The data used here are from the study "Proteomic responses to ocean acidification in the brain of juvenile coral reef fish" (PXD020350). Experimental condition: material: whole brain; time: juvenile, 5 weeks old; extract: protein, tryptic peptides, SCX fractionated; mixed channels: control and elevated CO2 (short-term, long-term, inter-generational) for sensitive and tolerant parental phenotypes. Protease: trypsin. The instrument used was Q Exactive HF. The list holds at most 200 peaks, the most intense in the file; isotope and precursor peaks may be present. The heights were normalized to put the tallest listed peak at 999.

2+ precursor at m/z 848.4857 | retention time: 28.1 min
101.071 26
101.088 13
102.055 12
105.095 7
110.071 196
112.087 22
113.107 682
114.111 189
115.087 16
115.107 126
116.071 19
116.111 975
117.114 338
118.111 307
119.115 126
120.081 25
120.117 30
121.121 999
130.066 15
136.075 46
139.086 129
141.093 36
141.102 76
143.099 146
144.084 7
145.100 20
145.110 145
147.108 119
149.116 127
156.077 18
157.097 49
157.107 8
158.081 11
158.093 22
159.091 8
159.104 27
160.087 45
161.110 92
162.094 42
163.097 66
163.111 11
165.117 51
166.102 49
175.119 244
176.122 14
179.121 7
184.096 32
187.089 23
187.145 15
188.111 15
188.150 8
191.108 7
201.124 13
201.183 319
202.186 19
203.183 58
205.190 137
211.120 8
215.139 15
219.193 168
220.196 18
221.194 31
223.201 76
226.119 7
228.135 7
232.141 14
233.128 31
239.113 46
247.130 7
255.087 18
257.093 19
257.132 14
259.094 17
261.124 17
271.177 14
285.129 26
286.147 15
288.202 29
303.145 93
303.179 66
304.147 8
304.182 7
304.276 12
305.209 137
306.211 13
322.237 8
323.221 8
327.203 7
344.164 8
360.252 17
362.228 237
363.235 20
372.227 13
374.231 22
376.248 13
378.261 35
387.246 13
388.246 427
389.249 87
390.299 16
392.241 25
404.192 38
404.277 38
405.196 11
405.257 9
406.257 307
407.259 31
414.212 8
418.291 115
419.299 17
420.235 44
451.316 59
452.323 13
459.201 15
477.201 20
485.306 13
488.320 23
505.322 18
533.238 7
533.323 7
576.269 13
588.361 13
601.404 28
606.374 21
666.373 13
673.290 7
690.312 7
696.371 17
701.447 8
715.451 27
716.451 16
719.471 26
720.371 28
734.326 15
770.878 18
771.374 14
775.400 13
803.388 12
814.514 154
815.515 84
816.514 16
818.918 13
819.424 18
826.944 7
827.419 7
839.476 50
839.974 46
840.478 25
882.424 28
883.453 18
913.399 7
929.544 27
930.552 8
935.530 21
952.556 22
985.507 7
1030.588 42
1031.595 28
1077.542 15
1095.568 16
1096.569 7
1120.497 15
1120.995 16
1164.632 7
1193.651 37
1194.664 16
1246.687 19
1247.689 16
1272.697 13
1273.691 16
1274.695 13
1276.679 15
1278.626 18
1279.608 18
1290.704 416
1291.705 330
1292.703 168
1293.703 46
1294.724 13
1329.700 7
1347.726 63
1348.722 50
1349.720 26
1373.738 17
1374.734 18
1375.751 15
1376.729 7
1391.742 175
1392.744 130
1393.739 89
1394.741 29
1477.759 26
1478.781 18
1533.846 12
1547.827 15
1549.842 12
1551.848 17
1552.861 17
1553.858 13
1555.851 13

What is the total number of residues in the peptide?
Length: 12 residues.

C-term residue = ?
It is arginine (R).

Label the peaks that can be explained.
y1 (175.119) | y2 (288.202) | y4 (488.320) | y5 (601.404) | y6 (715.451) | y7 (814.514) | y8 (929.544) | y9 (1030.588) | y10 (1193.651) | y11 (1290.704) | b1 (406.257) | b3 (666.373) | b7 (1095.568) | y1-H2O (157.107) | y1-NH3 (158.093) | y2-NH3 (271.177) | y3-NH3 (372.227) | y11-H2O (1272.697) | y11-NH3 (1273.691) | b2-H2O (485.306) | b7-H2O (1077.542) | b10-NH3 (1391.742) | a1 (378.261) | parent-H2O++ (839.476) | int. VNL (327.203) | int. PYTD (477.201) | int. PYTDV (576.269) | int. PYTDVN (690.312) | imm. R-NH3 (112.087) | imm. Y (136.075) | reporter (113.107) | reporter (114.111) | reporter (115.107) | reporter (116.111) | reporter (117.114) | reporter (118.111) | reporter (119.115) | reporter (120.117) | reporter (121.121) | y1 isotope (176.122) | b1 isotope (407.259) | y6 isotope (716.451) | y7 isotope (815.515) | y7 2nd isotope (816.514) | parent-H2O++ isotope (839.974) | parent-H2O++ 2nd isotope (840.478) | y8 isotope (930.552) | y9 isotope (1031.595) | b7 isotope (1096.569) | y10 isotope (1194.664) | y11-NH3 isotope (1274.695) | y11 isotope (1291.705) | y11 2nd isotope (1292.703) | y11 3rd isotope (1293.703) | b10-NH3 isotope (1392.744) | b10-NH3 2nd isotope (1393.739) | b10-NH3 3rd isotope (1394.741)

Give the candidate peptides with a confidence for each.
[iTRAQ8plex]-TPYTDVNLVTIR, 99%

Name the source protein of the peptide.
Isocitrate dehydrogenase [NAD] subunit, mitochondrial (A0A3Q1EMC9), residues 157 to 168 (not unique: other genes encoding it, 2).

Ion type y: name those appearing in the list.
y1, y2, y4, y5, y6, y7, y8, y9, y10 and y11.

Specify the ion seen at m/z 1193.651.
The peak at m/z 1193.651 is assigned to y10, which represents the last 10 residues (YTDVNLVTIR), charge 1+.

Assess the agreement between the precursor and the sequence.
Calc. m/z 848.4828, error +3.5 ppm.